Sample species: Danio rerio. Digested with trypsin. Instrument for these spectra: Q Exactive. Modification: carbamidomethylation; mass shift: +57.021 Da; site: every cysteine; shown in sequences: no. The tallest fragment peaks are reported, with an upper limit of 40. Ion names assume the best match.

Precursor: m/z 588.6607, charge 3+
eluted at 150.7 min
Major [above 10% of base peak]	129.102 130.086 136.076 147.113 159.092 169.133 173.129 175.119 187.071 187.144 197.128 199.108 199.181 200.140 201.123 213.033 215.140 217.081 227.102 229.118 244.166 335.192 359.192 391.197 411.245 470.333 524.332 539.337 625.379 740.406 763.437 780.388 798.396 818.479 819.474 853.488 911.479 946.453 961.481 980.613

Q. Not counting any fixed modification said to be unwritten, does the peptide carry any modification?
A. The answer is no.

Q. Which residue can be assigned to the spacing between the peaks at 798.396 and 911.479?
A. The residue mass of leucine or isoleucine (L/I) is 113.084, which matches the gap of 113.083.

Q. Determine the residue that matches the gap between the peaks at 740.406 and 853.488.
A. Measured gap 113.082 versus residue mass 113.084: a match to leucine or isoleucine (L/I).

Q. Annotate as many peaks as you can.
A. 175.12: y1 +R; 411.25: y3 +VH; 524.33: y4 +L; 625.38: y5 +T; 740.41: y6 +D; 853.49: y7 +I; 200.14: b2 +AK; 798.40: b8; 911.48: b9 +I; 780.39: b8-H2O; 391.20: b8-NH3²⁺

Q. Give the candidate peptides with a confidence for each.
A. AKGVDEPTIIDTLVHR
Confidence: 99%

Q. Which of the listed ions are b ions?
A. b2, b8 and b9.

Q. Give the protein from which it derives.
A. Annexin A1a isoform X1 (anxa1a, A0A8M3AS99), residues 52 to 67.

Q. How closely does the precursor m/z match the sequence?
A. Calculation gives m/z 588.6599, hence an error of +1.4 ppm.

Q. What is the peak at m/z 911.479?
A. Ion b9 is the peak at m/z 911.479: the first 9 residues (AKGVDEPTI), charge 1+.